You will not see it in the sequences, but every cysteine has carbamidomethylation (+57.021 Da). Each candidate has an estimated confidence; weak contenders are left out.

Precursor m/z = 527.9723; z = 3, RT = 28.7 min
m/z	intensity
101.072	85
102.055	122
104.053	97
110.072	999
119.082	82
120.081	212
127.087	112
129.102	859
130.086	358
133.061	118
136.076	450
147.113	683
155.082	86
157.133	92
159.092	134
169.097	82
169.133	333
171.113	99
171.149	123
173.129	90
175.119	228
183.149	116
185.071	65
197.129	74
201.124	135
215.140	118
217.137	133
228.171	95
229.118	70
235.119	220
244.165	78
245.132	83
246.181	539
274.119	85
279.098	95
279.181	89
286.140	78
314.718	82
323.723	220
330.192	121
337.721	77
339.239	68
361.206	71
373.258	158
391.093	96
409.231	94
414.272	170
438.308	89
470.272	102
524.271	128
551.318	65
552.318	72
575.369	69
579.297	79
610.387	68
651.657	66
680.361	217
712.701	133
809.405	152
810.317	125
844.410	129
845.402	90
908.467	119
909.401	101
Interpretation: HPLKVVVEGVYDVK
Probability: 99%
Modifications: none
Formula: C74H120N18O20
Monoisotopic mass: 1580.8926 Da
Mass error: +1.5 ppm
Intensity explained: 56%
Cleavages seen: 9 of 13
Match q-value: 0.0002
Precursor neutral mass: 1580.895 Da
Peak identities:
imm(E)	102.055
imm(H)	110.072
y1-H2O	129.102
y1-NH3	130.086
imm(Y)	136.076
y1	147.113
internal VE-CO	201.124
y2-H2O	228.171
internal VE	229.118
b2	235.119
y2	246.181
internal YD	279.098
b5-H2O++	279.181
internal VEG	286.140
b3-H2O	330.192
b6++	337.721
internal PLK	339.239
y3	361.206
internal PLKV	438.308
y4	524.271
b5	575.369
y6	680.361
y7	809.405
y8	908.467

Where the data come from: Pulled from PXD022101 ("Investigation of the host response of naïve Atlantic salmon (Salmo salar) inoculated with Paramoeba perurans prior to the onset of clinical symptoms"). Source organism: Salmo salar. The sample was digested using trypsin. Acquired on Q Exactive with HCD.